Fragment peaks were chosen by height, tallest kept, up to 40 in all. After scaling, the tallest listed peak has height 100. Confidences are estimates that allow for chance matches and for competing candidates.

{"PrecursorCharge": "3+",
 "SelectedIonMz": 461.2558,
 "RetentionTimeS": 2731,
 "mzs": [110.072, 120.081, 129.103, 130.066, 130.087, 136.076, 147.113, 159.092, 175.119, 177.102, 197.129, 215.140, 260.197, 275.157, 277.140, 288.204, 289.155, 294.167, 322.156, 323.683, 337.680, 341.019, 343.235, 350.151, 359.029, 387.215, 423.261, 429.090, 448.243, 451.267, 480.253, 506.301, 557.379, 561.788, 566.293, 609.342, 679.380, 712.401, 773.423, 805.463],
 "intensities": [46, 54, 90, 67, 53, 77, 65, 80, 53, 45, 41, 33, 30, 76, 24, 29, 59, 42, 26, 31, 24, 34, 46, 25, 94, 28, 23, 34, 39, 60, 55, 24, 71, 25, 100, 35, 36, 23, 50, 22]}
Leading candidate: HRWPPVWYLK - 0.99
Mods: none
Elemental formula: C70H96N18O12
Precursor mass error: +0.0 ppm
Matched intensity: 44%
Bonds covered: 8 of 9
Measured neutral mass: 1380.746 Da
Assigned peaks: H immonium 110.072 | y1-H2O 129.103 | y1-NH3 130.087 | Y immonium 136.076 | y1 147.113 | W immonium 159.092 | y2 260.197 | b2-NH3 277.140 | b4(2+) 289.155 | b2 294.167 | b5(2+) 337.680 | b6(2+) 387.215 | y3 423.261 | b3 480.253 | b8(2+) 561.788 | y4 609.342 | b6 773.423 | y6 805.463

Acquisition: The biological source of the sample is Homo sapiens. Proteolysis was carried out with trypsin. Acquired with HCD fragmentation.